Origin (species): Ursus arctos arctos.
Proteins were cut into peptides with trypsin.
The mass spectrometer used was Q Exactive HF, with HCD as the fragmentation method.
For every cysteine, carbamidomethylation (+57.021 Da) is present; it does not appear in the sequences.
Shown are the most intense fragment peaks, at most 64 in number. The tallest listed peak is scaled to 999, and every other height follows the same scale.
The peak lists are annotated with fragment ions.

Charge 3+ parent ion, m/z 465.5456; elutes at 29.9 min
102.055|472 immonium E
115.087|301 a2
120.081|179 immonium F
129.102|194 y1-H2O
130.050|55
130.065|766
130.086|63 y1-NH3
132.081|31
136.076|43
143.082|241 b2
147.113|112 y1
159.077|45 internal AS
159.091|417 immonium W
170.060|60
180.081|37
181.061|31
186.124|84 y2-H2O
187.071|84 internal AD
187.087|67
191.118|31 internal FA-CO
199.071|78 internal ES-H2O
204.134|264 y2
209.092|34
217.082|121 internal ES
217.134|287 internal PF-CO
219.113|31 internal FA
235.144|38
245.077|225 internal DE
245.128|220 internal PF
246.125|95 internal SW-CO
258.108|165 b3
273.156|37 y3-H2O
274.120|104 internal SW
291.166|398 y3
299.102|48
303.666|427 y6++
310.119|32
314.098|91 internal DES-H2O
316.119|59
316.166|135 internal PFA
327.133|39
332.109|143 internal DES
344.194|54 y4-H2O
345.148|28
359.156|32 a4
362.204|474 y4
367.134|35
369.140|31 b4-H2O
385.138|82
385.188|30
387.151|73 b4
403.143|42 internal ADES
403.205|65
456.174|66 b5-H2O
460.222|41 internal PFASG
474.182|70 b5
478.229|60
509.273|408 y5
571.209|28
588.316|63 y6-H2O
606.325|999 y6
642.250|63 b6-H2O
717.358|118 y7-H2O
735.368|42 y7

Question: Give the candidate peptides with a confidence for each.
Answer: AADESWEPFASGK (0.99)